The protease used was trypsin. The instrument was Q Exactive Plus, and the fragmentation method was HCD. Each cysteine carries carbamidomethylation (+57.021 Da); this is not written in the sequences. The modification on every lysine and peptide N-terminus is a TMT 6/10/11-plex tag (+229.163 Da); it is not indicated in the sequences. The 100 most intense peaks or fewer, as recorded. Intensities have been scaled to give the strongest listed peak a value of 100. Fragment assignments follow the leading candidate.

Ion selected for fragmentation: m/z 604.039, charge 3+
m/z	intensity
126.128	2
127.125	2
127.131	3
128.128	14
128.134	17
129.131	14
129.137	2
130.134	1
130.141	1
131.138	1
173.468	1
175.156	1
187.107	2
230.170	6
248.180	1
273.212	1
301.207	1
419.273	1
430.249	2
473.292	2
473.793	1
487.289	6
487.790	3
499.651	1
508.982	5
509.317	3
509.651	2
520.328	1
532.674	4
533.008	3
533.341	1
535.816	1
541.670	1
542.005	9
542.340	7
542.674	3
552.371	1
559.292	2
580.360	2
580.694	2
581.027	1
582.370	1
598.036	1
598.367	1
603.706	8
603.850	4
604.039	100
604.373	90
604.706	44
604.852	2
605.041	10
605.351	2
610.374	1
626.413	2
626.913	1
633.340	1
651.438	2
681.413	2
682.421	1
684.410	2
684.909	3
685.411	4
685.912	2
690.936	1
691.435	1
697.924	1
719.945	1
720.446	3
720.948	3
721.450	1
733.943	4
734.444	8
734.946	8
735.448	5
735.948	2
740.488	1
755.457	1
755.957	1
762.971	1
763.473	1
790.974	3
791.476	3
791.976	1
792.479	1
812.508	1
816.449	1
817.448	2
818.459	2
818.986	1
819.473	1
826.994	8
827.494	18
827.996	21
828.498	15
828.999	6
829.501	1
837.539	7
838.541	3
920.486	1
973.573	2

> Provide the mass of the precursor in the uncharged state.
It is 1809.095 Da, since (m/z − 1.00728) × 3 gives that value.

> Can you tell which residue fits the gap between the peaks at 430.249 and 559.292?
The spacing of 129.043 matches glutamate (E), whose residue mass is 129.043.

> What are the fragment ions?
ion	m/z
reporter ion	126.128
reporter ion	127.125
reporter ion	127.131
reporter ion	128.128
reporter ion	128.134
reporter ion	129.131
reporter ion	129.137
reporter ion	130.134
reporter ion	130.141
reporter ion	131.138
y2	187.107
intact tag	230.170
a1	273.212
b1	301.207
y6++	419.273
b2	430.249
b5++	487.289
b5++ isotope	487.790
b6++	535.816
b3	559.292
precursor-H2O+++	598.036
precursor-H2O+++ isotope	598.367
precursor+++	604.039
precursor+++ isotope	604.373
precursor+++ 2nd isotope	604.706
precursor+++ 3rd isotope	605.041
y8++	626.413
y8++ isotope	626.913
y9++	690.936
y9++ isotope	691.435
y5	740.488
y10++	755.457
y10++ isotope	755.957
b8++	762.971
b8++ isotope	763.473
b9++	812.508
y6	837.539
y6 isotope	838.541
b5	973.573

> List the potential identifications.
AEEGKPPKVPA
ID confidence: confident
Runners-up: none in contention